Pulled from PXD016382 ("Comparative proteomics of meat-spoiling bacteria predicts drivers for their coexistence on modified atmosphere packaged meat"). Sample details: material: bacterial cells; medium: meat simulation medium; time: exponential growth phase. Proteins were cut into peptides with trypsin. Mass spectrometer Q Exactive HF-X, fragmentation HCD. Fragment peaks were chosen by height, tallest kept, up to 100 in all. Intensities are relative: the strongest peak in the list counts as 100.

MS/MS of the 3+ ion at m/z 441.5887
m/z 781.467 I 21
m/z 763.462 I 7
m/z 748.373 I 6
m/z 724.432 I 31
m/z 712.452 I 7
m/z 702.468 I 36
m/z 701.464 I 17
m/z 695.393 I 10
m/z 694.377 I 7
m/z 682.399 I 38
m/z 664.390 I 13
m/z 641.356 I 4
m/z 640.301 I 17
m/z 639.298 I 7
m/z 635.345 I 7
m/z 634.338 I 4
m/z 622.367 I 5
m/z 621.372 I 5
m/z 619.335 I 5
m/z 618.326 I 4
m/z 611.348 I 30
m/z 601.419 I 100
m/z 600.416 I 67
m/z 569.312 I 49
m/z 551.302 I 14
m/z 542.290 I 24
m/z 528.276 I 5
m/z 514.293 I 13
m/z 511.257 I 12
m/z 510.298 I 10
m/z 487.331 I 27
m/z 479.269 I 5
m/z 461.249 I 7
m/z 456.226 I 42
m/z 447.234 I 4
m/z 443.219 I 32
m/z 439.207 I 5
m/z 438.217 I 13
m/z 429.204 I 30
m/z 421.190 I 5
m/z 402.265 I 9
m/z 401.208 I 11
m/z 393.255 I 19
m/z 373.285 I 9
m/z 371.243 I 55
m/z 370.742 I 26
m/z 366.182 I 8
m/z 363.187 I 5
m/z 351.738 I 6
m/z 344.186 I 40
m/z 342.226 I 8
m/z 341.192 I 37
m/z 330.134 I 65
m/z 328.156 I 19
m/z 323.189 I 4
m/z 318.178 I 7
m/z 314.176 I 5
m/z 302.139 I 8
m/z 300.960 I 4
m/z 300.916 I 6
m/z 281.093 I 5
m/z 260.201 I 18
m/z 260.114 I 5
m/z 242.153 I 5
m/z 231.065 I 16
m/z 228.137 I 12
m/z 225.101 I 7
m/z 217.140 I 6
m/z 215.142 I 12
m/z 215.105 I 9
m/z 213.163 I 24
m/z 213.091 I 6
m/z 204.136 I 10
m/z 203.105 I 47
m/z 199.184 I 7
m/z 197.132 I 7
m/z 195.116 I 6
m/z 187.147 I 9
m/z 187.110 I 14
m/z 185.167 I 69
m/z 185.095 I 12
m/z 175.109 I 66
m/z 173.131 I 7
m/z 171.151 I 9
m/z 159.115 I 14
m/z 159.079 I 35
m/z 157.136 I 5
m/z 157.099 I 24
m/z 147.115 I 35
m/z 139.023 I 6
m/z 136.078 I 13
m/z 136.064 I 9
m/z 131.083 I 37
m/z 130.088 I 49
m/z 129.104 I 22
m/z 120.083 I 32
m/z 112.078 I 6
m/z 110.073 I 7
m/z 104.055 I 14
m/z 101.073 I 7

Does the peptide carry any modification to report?
Yes, it is modified: deamidation on N9.

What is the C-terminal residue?
K, that is, lysine.

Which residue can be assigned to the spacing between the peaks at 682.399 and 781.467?
Taking the difference yields 99.068, in agreement with valine (V), residue mass 99.068.

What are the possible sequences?
LVDDVVIIN[Deamidated]HGK (firm, 99%)

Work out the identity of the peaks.
110.073,imm. H
129.104,y1-H2O
130.088,y1-NH3
147.115,y1
185.167,a2
187.110,y2-NH3
204.136,y2
213.163,b2
314.176,int DVV
323.189,y3-H2O
330.134,int VDD
366.182,int IN[Deamidated]H
429.204,int VDDV
438.217,y4-H2O
443.219,b4
456.226,y4
479.269,int IIN[Deamidated]H
514.293,a5
542.290,b5
551.302,b10-H2O++
569.312,y5
641.356,b6
682.399,y6
781.467,y7

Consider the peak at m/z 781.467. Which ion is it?
The m/z 781.467 peak is y7, meaning the last 7 residues (VIINHGK), charge 1+.